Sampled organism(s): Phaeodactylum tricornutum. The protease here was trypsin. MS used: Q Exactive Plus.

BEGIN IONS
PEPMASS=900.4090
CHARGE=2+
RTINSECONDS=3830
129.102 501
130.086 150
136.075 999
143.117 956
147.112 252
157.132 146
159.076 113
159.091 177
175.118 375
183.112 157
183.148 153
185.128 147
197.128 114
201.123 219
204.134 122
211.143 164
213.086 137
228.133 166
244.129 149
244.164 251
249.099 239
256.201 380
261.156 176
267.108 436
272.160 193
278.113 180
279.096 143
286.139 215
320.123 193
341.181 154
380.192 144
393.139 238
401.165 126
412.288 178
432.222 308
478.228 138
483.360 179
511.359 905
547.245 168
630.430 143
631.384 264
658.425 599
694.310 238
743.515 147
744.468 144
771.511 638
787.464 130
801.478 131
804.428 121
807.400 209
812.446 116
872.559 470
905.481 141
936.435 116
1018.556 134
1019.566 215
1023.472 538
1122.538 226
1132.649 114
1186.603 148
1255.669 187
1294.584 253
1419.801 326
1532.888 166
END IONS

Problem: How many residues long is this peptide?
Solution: 16 residues.

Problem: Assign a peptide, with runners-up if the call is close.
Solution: GGYDLD(+57.02)VSELFDGNNK (highly likely)

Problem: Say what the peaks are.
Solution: 129.102 is y1-H2O, 130.086 is y1-NH3, 136.075 is immonium Y, 147.112 is y1, 244.129 is y2-NH3, 261.156 is y2, 278.113 is b3, 320.123 is FDG internal, 393.139 is b4, 401.165 is DLD(+57.02) internal, 432.222 is y4, 547.245 is y5, 694.310 is y6, 807.400 is y7, 936.435 is y8, 1023.472 is y9, 1122.538 is y10, 1294.584 is y11

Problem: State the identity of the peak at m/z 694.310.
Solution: The peak at m/z 694.310 comes from y6, that is, the last 6 residues (FDGNNK), charge 1+.

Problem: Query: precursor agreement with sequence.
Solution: Theoretical m/z 900.4078; mass error +1.4 ppm.

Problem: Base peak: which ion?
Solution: m/z 136.075: immonium Y, the immonium ion of tyrosine.